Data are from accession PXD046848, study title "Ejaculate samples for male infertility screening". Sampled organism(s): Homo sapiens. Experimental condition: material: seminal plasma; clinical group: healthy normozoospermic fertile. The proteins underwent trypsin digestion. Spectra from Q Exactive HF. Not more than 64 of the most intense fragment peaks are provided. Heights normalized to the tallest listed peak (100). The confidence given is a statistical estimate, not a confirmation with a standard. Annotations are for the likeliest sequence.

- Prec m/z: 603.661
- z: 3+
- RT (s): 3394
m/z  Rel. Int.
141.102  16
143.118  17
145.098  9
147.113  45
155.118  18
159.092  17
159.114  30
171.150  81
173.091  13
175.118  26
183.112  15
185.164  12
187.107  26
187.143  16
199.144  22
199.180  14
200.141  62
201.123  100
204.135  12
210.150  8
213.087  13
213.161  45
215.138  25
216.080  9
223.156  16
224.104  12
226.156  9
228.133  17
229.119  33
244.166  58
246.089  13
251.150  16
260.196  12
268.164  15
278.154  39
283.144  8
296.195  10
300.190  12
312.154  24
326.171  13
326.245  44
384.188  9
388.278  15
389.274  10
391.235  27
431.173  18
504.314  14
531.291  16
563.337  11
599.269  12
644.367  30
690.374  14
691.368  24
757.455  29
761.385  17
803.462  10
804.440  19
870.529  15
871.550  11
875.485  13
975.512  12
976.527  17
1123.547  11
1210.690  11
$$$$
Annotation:
| m/z | ion |
|---|---|
| 175.118 | y1 |
| 246.089 | b2 |
| 431.173 | b4 |
| 531.291 | y4 |
| 599.269 | b6 |
| 644.367 | y5 |
| 757.455 | y6 |
| 870.529 | y7 |
Rank 1: AC(pam)ANPAPGSVILLENLR (tentative, 40%)
Neutral mass: 1807.961 Da